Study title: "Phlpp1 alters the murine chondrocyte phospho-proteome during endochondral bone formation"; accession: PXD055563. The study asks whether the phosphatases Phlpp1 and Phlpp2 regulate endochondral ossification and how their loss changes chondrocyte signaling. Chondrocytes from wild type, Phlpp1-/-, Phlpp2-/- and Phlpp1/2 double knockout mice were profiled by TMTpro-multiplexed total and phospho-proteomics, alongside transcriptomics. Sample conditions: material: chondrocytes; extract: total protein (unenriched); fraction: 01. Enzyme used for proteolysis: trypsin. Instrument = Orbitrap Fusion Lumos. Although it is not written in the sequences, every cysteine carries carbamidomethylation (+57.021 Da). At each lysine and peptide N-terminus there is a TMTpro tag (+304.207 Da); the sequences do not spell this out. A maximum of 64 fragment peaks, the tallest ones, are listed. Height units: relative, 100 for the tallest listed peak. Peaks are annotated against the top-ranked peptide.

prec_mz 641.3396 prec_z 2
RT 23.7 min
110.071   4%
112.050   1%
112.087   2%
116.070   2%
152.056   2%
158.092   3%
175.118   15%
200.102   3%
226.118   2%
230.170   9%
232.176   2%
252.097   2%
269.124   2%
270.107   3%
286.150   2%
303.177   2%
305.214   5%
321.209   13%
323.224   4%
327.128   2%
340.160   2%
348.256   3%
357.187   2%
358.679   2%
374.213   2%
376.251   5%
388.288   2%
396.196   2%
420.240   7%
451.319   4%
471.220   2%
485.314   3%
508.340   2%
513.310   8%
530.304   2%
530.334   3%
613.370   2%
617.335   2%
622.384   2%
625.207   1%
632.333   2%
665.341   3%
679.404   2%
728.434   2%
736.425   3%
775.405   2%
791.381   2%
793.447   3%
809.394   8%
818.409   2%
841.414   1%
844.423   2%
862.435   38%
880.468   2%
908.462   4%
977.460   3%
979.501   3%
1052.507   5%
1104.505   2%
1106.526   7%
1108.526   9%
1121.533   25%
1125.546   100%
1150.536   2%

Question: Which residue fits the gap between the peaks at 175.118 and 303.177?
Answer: The difference is 128.059, which corresponds to glutamine (Q), residue mass 128.059.

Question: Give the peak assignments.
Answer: 175.118 y1; 303.177 y2; 374.213 y3; 530.304 y5; 617.335 y6; 775.405 y8; 862.435 y9; 420.240 b1; 665.341 b4; 809.394 b6; 908.462 b7; 979.501 b8; 158.092 y1-NH3; 286.150 y2-NH3; 357.187 y3-NH3; 844.423 y9-H2O; 791.381 b6-H2O; 880.468 a7; 632.333 p-H2O++; 112.087 R-NH3 immonium; 305.214 cleaved tag

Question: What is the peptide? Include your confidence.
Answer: DSGTSGVAQR
Certainty: 0.99
Other candidates: none in contention

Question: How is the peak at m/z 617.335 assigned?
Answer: m/z 617.335, ion y6, the last 6 residues (SGVAQR), charge 1+.

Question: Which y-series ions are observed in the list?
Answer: y1, y2, y3, y5, y6, y8 and y9.

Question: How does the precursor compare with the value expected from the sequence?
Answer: The mass error is +0.1 ppm, as the calculated m/z is 641.3395.